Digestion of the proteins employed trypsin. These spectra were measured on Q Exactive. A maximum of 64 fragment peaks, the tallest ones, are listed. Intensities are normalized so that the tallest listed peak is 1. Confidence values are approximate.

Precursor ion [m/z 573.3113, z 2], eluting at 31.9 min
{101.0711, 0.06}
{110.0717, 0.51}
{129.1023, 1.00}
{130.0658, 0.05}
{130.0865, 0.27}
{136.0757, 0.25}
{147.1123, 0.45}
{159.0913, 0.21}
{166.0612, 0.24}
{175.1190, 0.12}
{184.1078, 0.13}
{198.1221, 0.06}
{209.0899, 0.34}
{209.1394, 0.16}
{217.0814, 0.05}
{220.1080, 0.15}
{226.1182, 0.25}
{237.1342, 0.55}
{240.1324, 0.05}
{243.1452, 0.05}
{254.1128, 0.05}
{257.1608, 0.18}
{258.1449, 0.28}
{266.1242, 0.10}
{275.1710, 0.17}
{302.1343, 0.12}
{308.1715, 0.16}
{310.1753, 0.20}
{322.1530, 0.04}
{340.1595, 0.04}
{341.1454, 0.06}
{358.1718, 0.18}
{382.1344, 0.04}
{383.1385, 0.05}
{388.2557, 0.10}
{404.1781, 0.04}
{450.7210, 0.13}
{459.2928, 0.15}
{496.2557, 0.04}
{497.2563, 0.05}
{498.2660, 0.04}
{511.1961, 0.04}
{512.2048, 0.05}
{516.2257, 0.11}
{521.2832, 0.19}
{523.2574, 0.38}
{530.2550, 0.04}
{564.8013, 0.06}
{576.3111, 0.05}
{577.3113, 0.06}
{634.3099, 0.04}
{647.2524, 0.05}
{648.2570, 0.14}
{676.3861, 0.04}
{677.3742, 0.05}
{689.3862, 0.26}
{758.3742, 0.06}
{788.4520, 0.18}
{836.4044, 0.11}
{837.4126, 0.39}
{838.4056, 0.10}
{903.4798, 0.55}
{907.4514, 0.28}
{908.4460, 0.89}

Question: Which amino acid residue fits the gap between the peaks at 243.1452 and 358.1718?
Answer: The two peaks differ by 115.0266; this matches aspartate (D), residue mass 115.0269.

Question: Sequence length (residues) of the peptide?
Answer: 10 residues.

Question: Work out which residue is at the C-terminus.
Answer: K, that is, lysine.

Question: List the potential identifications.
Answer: NKDVTEAIQK, probability 99%

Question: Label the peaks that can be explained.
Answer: 147.11 [y1], 275.17 [y2], 388.26 [y3], 459.29 [y4], 689.39 [y6], 788.45 [y7], 903.48 [y8], 243.15 [b2], 358.17 [b3], 758.37 [b7], 129.10 [y1-H2O], 130.09 [y1-NH3], 257.16 [y2-H2O], 258.14 [y2-NH3], 226.12 [b2-NH3], 340.16 [b3-H2O], 341.15 [b3-NH3], 564.80 [prec-NH3++], 302.13 [int(TEA)], 101.07 [Q immonium]

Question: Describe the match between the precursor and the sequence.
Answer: The calculated value is m/z 573.3117, and the resulting error is -0.7 ppm.

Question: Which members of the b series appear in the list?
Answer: b2, b3 and b7.

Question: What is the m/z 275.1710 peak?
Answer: The annotation at m/z 275.1710 is y2, which stands for the last 2 residues (QK), charge 1+.

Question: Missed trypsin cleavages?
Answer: No cut occurred after K2, so the count is 1.